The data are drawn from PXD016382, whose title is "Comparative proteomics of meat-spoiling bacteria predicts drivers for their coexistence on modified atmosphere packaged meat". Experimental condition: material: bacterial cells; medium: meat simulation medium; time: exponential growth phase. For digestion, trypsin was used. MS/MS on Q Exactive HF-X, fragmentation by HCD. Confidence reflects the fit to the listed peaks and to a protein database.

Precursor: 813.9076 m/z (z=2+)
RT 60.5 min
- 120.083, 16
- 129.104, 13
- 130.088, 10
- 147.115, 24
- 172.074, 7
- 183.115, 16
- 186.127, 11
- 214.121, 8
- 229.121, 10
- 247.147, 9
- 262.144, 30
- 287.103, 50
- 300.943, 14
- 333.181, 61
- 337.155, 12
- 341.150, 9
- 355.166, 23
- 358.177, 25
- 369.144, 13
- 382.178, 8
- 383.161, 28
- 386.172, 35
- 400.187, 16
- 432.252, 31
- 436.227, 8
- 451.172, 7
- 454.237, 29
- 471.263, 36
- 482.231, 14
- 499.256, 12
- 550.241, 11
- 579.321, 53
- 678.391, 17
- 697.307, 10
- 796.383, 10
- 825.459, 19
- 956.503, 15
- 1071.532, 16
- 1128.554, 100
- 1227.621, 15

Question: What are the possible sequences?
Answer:
1. LN[+0.9840]GNVGDMFVFVADK: secure

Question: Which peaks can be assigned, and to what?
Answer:
1128.554  y10
333.181  y3
579.321  y5
287.103  int N[+0.9840]GN
471.263  a5
386.172  int N[+0.9840]GNV
432.252  y4
262.144  y2
383.161  b4-17
147.115  y1
825.459  y7
678.391  y6
120.083  immonium F
400.187  b4
1071.532  y9
1227.621  y11
956.503  y8
482.231  b5-17
129.104  y1-18
499.256  b5
186.127  int NV-28
229.121  b2
130.088  y1-17
247.147  int FV
214.121  int NV
382.178  b4-18
172.074  int GN
451.172  int GDMF

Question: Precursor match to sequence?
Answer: The mass error is +15.2 ppm, as the calculated m/z is 813.8952.